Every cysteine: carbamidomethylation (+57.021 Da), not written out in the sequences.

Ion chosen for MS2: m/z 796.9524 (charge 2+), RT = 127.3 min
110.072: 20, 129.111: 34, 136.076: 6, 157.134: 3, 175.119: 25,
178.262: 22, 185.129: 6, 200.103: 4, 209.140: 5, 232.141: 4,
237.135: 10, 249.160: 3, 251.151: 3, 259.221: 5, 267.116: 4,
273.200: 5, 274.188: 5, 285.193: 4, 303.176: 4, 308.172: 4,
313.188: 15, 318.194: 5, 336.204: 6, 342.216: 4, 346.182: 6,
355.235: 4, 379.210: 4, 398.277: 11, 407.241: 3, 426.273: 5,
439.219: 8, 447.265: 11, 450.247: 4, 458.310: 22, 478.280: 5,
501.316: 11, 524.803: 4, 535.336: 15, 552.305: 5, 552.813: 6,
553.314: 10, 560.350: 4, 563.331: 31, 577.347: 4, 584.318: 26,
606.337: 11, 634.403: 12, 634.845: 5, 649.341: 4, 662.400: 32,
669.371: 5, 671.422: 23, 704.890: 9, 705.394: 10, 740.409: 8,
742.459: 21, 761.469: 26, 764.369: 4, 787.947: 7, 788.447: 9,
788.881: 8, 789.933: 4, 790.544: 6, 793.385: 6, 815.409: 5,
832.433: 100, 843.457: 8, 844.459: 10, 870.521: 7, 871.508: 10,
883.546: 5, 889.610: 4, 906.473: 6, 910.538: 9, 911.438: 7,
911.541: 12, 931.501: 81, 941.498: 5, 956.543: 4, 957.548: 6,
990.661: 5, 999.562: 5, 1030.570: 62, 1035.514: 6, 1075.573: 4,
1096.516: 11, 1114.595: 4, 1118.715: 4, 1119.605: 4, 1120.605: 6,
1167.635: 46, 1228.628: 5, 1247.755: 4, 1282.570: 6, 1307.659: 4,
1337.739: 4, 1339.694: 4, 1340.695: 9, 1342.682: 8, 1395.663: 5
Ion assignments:
m/z 175.119: y1+ +R
m/z 346.182: y3+ +GN
m/z 606.337: y5+ +FL
m/z 832.433: y7+ +PE
m/z 931.501: y8+ +V
m/z 1030.570: y9+ +V
m/z 1167.635: y10+ +H
m/z 584.318: y10++
m/z 1337.739: y12+ +GL
m/z 669.371: y12++
m/z 704.890: y13++ +A
m/z 740.409: y14++ +A
m/z 185.129: b2+ +LA
m/z 313.188: b4+ +AG
m/z 426.273: b5+ +L
m/z 563.331: b6+ +H
m/z 662.400: b7+ +V
m/z 761.469: b8+ +V
m/z 815.409: y7-NH3+
m/z 157.134: a2+
m/z 285.193: a4+
m/z 398.277: a5+
m/z 535.336: a6+
m/z 634.403: a7+
m/z 787.947: precursor-H2O++
m/z 200.103: internal AAG
m/z 209.140: internal HV-CO
m/z 237.135: internal HV
m/z 251.151: internal LH
m/z 308.172: internal GLH
m/z 336.204: internal HVV
m/z 379.210: internal AGLH
m/z 407.241: internal GLHV
m/z 110.072: imm. H
m/z 705.394: y13++ isotope
m/z 788.447: precursor-H2O++ isotope
Ranked matches:
  LAAGLHVVPEFLGNR, probability 99%
Modified residues: none
Molecular formula: C73H117N21O19
Precursor error: +4.3 ppm
Bond coverage: 11 of 14
From protein: L-ribulokinase protein (rtlK, Q2K6L9)
Taxon: Rhizobium etli

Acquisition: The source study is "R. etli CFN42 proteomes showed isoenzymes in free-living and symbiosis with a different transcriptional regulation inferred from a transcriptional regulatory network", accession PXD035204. Sample source (organism): Rhizobium etli CFN 42. Sample details: strain: CFN42; material: free-living cells; setting: free-living culture; time: 6 h growth; medium: minimal medium with ammonium chloride and succinate. Digestion enzyme: trypsin. Instrument = LTQ; fragmentation = HCD.